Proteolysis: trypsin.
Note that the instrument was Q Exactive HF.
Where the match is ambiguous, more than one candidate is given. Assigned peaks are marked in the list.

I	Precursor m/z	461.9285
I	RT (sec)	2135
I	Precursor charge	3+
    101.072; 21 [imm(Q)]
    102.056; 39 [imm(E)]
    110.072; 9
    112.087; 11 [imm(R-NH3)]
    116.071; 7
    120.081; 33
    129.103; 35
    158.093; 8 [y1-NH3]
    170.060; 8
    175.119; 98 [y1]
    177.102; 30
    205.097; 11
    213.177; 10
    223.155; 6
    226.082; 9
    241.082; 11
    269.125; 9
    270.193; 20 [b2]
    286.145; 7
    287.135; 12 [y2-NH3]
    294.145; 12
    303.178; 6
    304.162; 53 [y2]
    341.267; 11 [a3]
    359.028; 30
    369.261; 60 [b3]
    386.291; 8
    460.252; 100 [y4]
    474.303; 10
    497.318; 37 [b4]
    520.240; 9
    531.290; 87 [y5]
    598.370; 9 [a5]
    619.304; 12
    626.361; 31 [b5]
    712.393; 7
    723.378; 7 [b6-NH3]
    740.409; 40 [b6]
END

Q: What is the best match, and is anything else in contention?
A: RLVQENLAGVER (firm, 99%)

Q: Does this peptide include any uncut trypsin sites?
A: 1, on the C-terminal side of R1.

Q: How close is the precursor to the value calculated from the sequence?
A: The calculated m/z comes out at 461.9283, for an error of +0.5 ppm.